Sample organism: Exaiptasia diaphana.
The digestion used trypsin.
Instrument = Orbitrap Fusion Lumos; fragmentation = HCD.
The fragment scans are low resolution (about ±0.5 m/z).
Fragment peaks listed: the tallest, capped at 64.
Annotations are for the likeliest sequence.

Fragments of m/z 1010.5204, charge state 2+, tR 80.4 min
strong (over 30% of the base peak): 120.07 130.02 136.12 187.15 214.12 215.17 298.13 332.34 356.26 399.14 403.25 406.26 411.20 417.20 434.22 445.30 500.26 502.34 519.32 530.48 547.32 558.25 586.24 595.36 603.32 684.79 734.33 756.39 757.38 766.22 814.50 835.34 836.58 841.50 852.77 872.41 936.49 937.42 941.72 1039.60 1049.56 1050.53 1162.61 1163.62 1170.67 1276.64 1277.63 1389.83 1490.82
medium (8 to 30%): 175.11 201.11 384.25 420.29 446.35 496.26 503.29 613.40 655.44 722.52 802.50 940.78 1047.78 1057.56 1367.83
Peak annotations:
175.11 → y1 +R
403.25 → y3 +NN
603.32 → y5 +AE
734.33 → y6 +M
835.34 → y7 +T
936.49 → y8 +T
1049.56 → y9 +L
1162.61 → y10 +L
1276.64 → y11 +N
1389.83 → y12 +L
1490.82 → y13 +T
802.50 → y14++ +I
215.17 → b2 +TL
417.20 → b4 +SD
399.14 → b4-H2O
613.40 → b6-H2O
841.50 → b8-NH3
187.15 → a2
502.34 → a5
1050.53 → y9 13C
1163.62 → y10 13C
1277.63 → y11 13C
Proposed peptides:
* TLSDITLNLLTTMAENNR (confident, 99%)
Mods: none
Formula: C84H146N24O31S
Error: -2.2 ppm
Bonds covered: 13 of 17
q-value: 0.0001
From protein: Oligomycin sensitivity conferral protein (A0A913XFU3)
Species: Exaiptasia diaphana